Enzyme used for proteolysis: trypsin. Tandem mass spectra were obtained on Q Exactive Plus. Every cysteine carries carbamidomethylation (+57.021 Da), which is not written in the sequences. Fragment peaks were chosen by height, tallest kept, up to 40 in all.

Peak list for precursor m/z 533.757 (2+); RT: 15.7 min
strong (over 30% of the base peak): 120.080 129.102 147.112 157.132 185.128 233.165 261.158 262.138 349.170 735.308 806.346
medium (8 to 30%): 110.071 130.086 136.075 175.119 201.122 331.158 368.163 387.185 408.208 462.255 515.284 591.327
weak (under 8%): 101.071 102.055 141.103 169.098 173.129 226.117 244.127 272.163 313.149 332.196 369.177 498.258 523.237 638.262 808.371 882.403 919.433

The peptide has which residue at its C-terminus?
K = lysine.

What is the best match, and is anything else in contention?
FLAPDDSSSK
Confidence: 99%
Lower-ranked matches: none found

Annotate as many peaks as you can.
y1 = 147.11, y4 = 408.21, y5 = 523.24, y6 = 638.26, y7 = 735.31, y7(2+) = 368.16, y8 = 806.35, y9 = 919.43, b2 = 261.16, b3 = 332.20, y1-H2O = 129.10, y1-NH3 = 130.09, a2 = 233.17, internal-AP-CO = 141.10, internal-LA-CO = 157.13, internal-AP = 169.10, internal-LA = 185.13, Imm-F = 120.08

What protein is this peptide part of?
Probable pectate lyase 22 (At5g63180, Q93Z25), residues 347 to 356 (shared; other genes: 3).